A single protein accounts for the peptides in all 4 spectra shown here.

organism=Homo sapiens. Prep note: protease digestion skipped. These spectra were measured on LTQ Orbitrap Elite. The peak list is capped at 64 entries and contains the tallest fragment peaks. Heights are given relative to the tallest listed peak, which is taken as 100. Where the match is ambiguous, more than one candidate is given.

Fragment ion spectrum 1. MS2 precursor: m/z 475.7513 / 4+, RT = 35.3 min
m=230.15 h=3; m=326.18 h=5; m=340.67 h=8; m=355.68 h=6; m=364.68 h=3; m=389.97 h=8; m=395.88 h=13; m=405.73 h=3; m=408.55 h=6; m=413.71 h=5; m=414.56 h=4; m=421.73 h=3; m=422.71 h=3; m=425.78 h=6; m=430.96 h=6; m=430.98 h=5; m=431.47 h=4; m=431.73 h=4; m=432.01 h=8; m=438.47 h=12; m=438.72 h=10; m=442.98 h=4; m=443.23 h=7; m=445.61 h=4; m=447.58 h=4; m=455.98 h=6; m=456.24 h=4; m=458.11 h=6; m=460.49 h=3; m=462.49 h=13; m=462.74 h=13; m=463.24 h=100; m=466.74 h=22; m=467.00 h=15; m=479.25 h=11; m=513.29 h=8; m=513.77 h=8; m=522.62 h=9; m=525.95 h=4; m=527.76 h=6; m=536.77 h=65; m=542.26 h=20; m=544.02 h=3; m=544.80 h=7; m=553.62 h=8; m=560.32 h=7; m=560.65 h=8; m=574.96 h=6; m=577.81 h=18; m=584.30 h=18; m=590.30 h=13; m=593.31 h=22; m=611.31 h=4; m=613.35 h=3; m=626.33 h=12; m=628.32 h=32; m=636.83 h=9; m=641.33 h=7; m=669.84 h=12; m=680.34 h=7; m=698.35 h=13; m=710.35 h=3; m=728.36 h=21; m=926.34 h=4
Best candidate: QIRETSLDTKSVSEGHL
Probability: 99%
Matched peaks:
TK internal: 230.15
y3: 326.18
y7-18^2+: 355.68
y7^2+: 364.68
y11^3+: 395.88
b7-18^2+: 405.73
b8-18^2+: 463.24
y9^2+: 479.25
b9-18^2+: 513.77
y10-18^2+: 527.76
y10^2+: 536.77
y5: 542.26
y15^3+: 553.62
b10-18^2+: 577.81
b16^3+: 590.30
y11^2+: 593.31
b5-17: 611.31
y12^2+: 636.83
y6: 641.33
b6-17: 698.35
y7-18: 710.35
y7: 728.36

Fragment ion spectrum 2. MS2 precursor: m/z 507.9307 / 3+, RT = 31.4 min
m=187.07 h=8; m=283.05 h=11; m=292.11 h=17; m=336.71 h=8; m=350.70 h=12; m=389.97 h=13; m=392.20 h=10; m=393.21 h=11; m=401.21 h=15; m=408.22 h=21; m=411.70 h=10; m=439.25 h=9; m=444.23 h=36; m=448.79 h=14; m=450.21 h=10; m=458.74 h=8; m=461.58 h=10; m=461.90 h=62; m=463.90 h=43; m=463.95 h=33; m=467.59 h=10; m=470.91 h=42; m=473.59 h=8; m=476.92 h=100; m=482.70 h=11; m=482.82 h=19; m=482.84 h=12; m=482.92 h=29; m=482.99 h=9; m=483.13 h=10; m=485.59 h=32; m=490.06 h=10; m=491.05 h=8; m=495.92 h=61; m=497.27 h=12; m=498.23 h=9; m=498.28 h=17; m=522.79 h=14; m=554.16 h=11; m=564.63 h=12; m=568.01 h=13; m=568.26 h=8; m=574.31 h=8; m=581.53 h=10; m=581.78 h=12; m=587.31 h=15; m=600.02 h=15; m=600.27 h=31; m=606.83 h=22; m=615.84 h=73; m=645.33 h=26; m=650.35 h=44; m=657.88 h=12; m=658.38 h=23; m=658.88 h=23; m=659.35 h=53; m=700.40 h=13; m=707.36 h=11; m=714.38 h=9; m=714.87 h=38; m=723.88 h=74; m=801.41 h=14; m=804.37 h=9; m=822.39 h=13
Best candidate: IRETSLDTKSVSEG
Probability: 99%
Matched peaks:
y2-18: 187.07
y3: 292.11
b6^2+: 350.70
b7^2+: 408.22
y8^2+: 411.70
b8^2+: 458.74
b9^2+: 522.79
b5: 587.31
b11-18^2+: 606.83
b11^2+: 615.84
b12-18^2+: 650.35
b12^2+: 659.35
b6: 700.40
y7: 707.36
b13-18^2+: 714.87
b13^2+: 723.88
y8-18: 804.37
y8: 822.39

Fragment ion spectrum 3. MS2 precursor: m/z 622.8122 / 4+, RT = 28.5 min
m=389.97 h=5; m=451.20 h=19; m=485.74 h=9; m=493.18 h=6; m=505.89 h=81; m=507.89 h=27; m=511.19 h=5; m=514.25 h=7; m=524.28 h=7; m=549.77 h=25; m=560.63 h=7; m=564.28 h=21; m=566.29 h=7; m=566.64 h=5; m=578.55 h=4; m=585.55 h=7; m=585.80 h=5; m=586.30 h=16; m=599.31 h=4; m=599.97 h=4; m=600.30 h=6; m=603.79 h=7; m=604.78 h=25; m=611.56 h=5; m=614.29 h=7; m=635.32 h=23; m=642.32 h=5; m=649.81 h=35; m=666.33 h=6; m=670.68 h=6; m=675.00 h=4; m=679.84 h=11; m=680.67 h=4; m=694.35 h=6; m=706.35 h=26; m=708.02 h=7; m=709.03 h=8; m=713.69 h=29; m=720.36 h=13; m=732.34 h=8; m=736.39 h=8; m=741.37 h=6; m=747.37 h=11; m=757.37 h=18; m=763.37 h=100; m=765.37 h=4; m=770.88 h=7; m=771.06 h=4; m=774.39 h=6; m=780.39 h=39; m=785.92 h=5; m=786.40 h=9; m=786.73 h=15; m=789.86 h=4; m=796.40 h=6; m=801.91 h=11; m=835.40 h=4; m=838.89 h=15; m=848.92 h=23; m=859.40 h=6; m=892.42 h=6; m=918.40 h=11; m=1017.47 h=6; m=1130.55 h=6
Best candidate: TVEMRDGEVIKESKQEHKDVM
Probability: 99%
Matched peaks:
y13^3+: 524.28
y15^3+: 586.30
b17^3+: 666.33
y11^2+: 679.84
b12^2+: 694.35
b18^3+: 709.03
y18^3+: 720.36
b6: 732.34
y12^2+: 736.39
b19^3+: 747.37
y19^3+: 763.37
b20^3+: 780.39
y13^2+: 785.92
y20^3+: 796.40
b14^2+: 801.91
b8: 918.40
b9: 1017.47
b10: 1130.55

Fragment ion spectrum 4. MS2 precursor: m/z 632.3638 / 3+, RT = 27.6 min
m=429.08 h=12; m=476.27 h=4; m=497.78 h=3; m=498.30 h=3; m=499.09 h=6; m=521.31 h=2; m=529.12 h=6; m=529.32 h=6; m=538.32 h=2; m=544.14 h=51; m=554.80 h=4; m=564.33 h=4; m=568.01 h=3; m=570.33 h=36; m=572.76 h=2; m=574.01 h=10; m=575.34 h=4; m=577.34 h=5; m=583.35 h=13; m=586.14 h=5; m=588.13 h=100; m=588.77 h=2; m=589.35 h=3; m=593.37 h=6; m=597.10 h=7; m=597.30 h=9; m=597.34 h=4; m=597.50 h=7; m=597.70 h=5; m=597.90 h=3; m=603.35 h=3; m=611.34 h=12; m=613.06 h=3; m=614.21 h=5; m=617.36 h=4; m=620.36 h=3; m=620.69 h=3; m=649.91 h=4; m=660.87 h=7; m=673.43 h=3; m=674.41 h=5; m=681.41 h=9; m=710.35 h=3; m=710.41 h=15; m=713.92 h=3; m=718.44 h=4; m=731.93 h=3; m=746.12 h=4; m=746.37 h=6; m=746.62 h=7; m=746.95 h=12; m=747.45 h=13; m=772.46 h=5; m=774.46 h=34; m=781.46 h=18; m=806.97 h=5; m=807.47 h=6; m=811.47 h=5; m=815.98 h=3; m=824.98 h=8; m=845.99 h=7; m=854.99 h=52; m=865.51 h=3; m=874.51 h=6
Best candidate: SVSEGHLKRNIVVKTVE
Probability: 99%
Matched peaks:
y4: 476.27
b9^2+: 497.78
y9^2+: 529.32
b10^2+: 554.80
y15^3+: 570.33
y5: 575.34
y10^2+: 593.37
y16^3+: 603.35
b11^2+: 611.34
y11^2+: 649.91
b12^2+: 660.87
y6: 674.41
b7: 710.35
b13^2+: 710.41
y12^2+: 718.44
y13^2+: 746.95
y13^2+ iso1: 747.45
b14^2+: 774.46
y14^2+: 811.47
b15-18^2+: 815.98
b15^2+: 824.98
y15-18^2+: 845.99
y15^2+: 854.99
b16-18^2+: 865.51
b16^2+: 874.51

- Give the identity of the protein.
  Glial fibrillary acidic protein (GFAP, P14136).

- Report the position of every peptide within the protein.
  QIRETSLDTKSVSEGHL (388-404), IRETSLDTKSVSEG (389-402), SVSEGHLKRNIVVKTVE (398-414), TVEMRDGEVIKESKQEHKDVM (412-432).

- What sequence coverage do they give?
  10% coverage, from 45 of 432 residues.